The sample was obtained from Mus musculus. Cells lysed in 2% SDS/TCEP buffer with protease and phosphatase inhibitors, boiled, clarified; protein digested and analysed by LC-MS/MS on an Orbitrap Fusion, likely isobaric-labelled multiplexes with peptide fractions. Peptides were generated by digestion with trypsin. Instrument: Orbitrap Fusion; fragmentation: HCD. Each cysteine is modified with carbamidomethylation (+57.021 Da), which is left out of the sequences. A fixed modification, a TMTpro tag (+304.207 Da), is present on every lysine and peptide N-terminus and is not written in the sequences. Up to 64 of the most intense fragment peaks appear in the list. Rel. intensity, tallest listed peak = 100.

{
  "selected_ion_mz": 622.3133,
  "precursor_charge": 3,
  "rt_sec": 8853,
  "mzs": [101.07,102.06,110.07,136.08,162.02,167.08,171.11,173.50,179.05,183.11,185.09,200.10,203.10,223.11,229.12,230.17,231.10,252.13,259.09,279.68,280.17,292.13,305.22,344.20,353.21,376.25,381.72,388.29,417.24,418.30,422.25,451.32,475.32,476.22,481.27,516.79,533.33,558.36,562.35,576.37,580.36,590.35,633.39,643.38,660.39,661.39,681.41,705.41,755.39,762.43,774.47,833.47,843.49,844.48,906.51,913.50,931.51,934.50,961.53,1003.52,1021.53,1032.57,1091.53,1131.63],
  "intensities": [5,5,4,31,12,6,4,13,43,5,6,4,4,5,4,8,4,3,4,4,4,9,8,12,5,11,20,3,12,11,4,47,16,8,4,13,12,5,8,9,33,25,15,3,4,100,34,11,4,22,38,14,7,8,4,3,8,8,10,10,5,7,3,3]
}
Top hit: AVTEGAQAVEEPSIC - 99%
PTMs: only the fixed ones
Calculated mass: 1863.9209 Da
Precursor mass error: -1.5 ppm
Bond coverage: 12 of 14
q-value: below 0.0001
Taxon: Mus musculus
Observed mass: 1863.918 Da
Peaks accounted for:
| m/z | ion |
|---|---|
| 179.05 | y1 |
| 292.13 | y2 |
| 476.22 | y4 |
| 376.25 | b1 |
| 475.32 | b2 |
| 576.37 | b3 |
| 705.41 | b4 |
| 762.43 | b5 |
| 833.47 | b6 |
| 961.53 | b7 |
| 1032.57 | b8 |
| 1131.63 | b9 |
| 558.36 | b3-H2O |
| 101.07 | imm Q |
| 102.06 | imm E |
| 305.22 | cleaved tag |
Apparently also in the isolation window: LDGALCSYTEK/3 at m/z 622.34, with y1 451.32, b2 533.33, y2 580.36, b3 590.35, b4 661.39, y3 681.41, b5 774.47, y4 844.48, y5 931.51, b6 934.50, b7 1021.53, y6 1091.53